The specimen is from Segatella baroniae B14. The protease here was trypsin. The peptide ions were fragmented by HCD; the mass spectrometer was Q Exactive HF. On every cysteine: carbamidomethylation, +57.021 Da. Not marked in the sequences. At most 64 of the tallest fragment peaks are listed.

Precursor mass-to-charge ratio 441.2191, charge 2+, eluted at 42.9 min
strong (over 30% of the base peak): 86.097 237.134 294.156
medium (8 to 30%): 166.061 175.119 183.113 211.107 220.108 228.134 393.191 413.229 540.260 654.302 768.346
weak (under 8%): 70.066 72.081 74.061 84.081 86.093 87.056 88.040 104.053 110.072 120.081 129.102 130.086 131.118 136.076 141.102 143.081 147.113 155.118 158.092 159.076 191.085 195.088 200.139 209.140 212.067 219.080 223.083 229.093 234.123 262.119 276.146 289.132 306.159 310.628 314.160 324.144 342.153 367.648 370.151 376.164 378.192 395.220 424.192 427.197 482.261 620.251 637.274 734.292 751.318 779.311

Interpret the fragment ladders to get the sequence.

In neutral form, the 2+ precursor at m/z 441.2191 has a mass of 880.424 Da.

y series (read from the C-terminus; start 19.018, water plus a proton):
y1 175.119: +156.101 = R
y2 306.159: +131.040 = M
y3 393.191: +87.032 = S
y4 540.260: +147.069 = F
y5 654.302: +114.042 = N
y6 768.346: +114.044 = N
Gap between the last y ion and the whole peptide (MH+): 113.08 = L/I

The peptide comes out as LNNFSMR, calculated mass 880.423 Da. The masses do not tell L from I, so that choice is not read from the ladders.

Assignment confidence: 0.99
Interpreted peaks: 86.10: Imm-L/I | 87.06: Imm-N | 104.05: Imm-M | 120.08: Imm-F | 158.09: y_1-NH3+ | 175.12: y_1+ | 191.09: internal SM-CO | 200.14: a_2+ | 211.11: b_2-NH3+ | 219.08: internal SM | 228.13: b_2+ | 229.09: internal NN | 262.12: y_4-NH3++ | 289.13: y_2-NH3+ | 306.16: y_2+ | 376.16: y_3-NH3+ | 393.19: y_3+ | 540.26: y_4+ | 637.27: y_5-NH3+ | 654.30: y_5+ | 751.32: y_6-NH3+ | 768.35: y_6+